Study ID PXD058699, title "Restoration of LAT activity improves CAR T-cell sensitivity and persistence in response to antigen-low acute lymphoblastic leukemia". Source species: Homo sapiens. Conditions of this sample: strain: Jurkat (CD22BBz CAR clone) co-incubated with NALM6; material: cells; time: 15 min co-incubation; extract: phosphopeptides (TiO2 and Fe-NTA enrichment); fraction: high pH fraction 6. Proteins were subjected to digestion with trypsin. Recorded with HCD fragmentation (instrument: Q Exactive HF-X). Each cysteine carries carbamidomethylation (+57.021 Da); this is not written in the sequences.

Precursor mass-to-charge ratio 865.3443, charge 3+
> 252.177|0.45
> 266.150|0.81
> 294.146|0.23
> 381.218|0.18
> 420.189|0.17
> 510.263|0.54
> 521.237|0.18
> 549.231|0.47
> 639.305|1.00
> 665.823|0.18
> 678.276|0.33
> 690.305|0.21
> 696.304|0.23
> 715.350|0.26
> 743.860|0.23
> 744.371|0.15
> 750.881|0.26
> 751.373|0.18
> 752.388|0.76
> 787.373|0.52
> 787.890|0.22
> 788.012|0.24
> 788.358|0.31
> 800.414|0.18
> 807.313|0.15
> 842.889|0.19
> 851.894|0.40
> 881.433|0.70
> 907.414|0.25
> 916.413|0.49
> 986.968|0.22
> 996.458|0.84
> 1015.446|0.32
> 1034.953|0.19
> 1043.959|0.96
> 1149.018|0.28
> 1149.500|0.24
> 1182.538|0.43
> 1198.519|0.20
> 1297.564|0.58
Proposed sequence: ES[Phospho]LGS[Phospho]EEESGK[Label:2H(4)]DWDELEEEAR[Label:13C(6)]
Estimated confidence: 98%
PTMs: phosphorylation on S2, phosphorylation on S5, a SILAC label on K11 and a heavy SILAC label on R21
Chemical formula: C93[13C]6H148[2H]4N26O51P2
Monoisotopic mass: 2593.0027 Da
Error: +3.2 ppm
Cleavages seen: 15 of 20
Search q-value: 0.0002
Source protein: FACT complex subunit SPT16 (SUPT16H, Q9Y5B9)
Precursor neutral mass: 2593.011 Da
Order not shown by the fragments: E1-S2, L3-E6, A20-R21
What each peak is:
> 252.177|0.45 [y2]
> 266.150|0.81 [?]
> 294.146|0.23 [?]
> 381.218|0.18 [y3]
> 420.189|0.17 [?]
> 510.263|0.54 [y4]
> 521.237|0.18 [?]
> 549.231|0.47 [?]
> 639.305|1.00 [y5]
> 665.823|0.18 [?]
> 678.276|0.33 [?]
> 690.305|0.21 [?]
> 696.304|0.23 [?]
> 715.350|0.26 [y11 2+]
> 743.860|0.23 [y12 2+]
> 744.371|0.15 [?]
> 750.881|0.26 [?]
> 751.373|0.18 [?]
> 752.388|0.76 [y6]
> 787.373|0.52 [y13 2+]
> 787.890|0.22 [?]
> 788.012|0.24 [?]
> 788.358|0.31 [?]
> 800.414|0.18 [?]
> 807.313|0.15 [?]
> 842.889|0.19 [y14-H2O 2+]
> 851.894|0.40 [y14 2+]
> 881.433|0.70 [y7]
> 907.414|0.25 [y15-H2O 2+]
> 916.413|0.49 [y15 2+]
> 986.968|0.22 [?]
> 996.458|0.84 [y8]
> 1015.446|0.32 [y17-H3PO4 2+]
> 1034.953|0.19 [?]
> 1043.959|0.96 [y18-H3PO4 2+]
> 1149.018|0.28 [?]
> 1149.500|0.24 [y19 2+]
> 1182.538|0.43 [y9]
> 1198.519|0.20 [?]
> 1297.564|0.58 [y10]